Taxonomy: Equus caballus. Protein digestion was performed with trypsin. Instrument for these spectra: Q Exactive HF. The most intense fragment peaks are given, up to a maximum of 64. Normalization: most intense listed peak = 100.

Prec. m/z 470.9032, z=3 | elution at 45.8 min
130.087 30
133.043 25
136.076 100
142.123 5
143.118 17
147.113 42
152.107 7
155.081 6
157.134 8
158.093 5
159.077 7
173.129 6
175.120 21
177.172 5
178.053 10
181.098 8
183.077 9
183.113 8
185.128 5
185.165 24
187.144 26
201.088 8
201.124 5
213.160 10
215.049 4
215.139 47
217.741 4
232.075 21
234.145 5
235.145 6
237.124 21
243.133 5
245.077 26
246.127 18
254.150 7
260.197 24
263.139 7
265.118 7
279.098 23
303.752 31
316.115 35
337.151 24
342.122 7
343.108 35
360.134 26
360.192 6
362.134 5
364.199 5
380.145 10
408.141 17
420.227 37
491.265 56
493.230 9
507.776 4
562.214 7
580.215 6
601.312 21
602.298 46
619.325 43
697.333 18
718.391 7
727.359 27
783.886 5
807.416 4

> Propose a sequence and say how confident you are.
LTYDEAVQAC(+57.02)LK
ID confidence: 99%
Other possibilities: none

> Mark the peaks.
147.113	y1
260.197	y2
420.227	y3
491.265	y4
619.325	y5
718.391	y6
215.139	b2
493.230	b4
130.087	y1-NH3
602.298	y5-NH3
360.192	b3-H2O
187.144	a2
183.077	internal EA-H2O
201.088	internal EA
232.075	internal AC(+57.02)
237.124	internal TY-CO
245.077	internal DE
265.118	internal TY
279.098	internal YD
316.115	internal DEA
360.134	internal QAC(+57.02)
362.134	internal TYD-H2O
380.145	internal TYD
408.141	internal YDE
133.043	Imm-C(cam)
136.076	Imm-Y